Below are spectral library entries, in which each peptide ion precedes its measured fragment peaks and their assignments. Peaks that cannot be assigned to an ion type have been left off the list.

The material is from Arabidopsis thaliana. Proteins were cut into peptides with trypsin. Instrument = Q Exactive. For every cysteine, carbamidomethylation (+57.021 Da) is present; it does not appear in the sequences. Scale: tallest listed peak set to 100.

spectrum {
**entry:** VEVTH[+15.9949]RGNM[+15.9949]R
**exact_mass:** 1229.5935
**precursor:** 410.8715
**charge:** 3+
#m/z (Th), RA, ion
102.055, 12, immonium E
175.119, 10, y(1)
201.123, 68, a(2)
229.118, 36, b(2)
293.164, 6, y(5)-64(2+)
325.164, 10, y(5)(2+)
334.833, 6, y(8)(3+)
369.691, 7, y(6)-64(2+)
393.177, 5, y(6)-17(2+)
401.691, 13, y(6)(2+)
420.214, 24, y(7)-64(2+)
443.701, 6, y(7)-17(2+)
452.214, 35, y(7)(2+)
469.749, 82, y(8)-64(2+)
493.238, 7, y(8)-17(2+)
501.749, 100, y(8)(2+)
534.272, 94, y(9)-64(2+)
557.265, 13, y(9)-18(2+)
557.762, 17, y(9)-17(2+)
566.270, 100, y(9)(2+)
}
Match confidence: 0.90